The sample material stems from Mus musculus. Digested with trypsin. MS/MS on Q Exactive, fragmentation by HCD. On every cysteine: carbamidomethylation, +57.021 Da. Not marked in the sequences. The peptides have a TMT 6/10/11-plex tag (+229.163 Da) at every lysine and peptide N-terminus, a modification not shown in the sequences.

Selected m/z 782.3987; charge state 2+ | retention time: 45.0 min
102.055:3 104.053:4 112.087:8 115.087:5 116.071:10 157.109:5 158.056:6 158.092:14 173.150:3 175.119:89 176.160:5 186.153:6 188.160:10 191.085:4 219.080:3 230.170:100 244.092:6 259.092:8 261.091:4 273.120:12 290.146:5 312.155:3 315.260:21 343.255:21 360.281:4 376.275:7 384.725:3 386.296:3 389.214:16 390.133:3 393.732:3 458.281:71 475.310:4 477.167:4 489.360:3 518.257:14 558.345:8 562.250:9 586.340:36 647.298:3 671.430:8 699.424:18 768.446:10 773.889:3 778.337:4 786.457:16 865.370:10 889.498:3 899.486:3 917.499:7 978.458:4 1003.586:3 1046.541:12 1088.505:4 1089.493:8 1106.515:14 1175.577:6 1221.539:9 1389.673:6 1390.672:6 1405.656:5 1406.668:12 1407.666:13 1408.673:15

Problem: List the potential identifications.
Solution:
1) IDQISMEEVDR - firm, 99%

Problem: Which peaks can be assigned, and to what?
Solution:
ion	m/z
imm. E	102.055
imm. M	104.053
imm. R-NH3	112.087
y1-H2O	157.109
y1-NH3	158.092
y1	175.119
SM-CO internal	191.085
SM internal	219.080
intact tag	230.170
DQ internal	244.092
EE internal	259.092
ME internal	261.091
y2-NH3	273.120
y2	290.146
a1	315.260
b1	343.255
y3	389.214
MEE internal	390.133
b2	458.281
SMEE internal	477.167
y4	518.257
a3	558.345
b3	586.340
y5	647.298
a4	671.430
b4	699.424
b5-H2O	768.446
precursor-NH3^2+	773.889
y6	778.337
b5	786.457
y7	865.370
a6	889.498
b6-H2O	899.486
b6	917.499
y8	978.458
b7	1046.541
y9-H2O	1088.505
y9-NH3	1089.493
y9	1106.515
b8	1175.577
y10	1221.539
b10	1389.673
b10 M+1	1390.672

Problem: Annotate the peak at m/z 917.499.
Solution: Identity of m/z 917.499: b6 - the first 6 residues (IDQISM), charge 1+.

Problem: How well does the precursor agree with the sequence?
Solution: Since the calculated m/z is 782.3979, the error works out to +1.0 ppm.

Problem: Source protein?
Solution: Developmentally-regulated GTP-binding protein 2 (Drg2, Q9QXB9), residues 248 to 258.

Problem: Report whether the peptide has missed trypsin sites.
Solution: None were missed.